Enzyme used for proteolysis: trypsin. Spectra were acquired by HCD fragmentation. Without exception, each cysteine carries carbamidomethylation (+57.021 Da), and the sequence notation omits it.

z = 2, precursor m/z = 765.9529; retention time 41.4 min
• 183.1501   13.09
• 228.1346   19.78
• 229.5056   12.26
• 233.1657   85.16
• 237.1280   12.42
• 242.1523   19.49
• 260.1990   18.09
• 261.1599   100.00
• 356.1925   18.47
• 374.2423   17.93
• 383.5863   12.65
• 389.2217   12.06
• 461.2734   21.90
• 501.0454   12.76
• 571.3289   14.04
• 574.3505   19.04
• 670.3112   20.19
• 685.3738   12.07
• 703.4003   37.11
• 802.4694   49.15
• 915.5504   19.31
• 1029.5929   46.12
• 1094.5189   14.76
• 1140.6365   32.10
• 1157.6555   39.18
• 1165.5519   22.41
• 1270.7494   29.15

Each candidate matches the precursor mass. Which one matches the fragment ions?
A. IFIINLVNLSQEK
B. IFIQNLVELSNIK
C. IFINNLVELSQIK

Option B, IFIQNLVELSNIK. Matching b and y ions: 4 for A, 11 for B and 5 for C.

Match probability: 99%
Fragment assignments: 228.1346 (NL internal), 233.1657 (a2), 242.1523 (IQ internal), 260.1990 (y2), 261.1599 (b2), 356.1925 (IQN internal), 374.2423 (b3), 389.2217 (FIQ internal), 461.2734 (y4), 574.3505 (y5), 703.4003 (y6), 802.4694 (y7), 915.5504 (y8), 1029.5929 (y9), 1140.6365 (b10-NH3), 1157.6555 (b10), 1270.7494 (y11)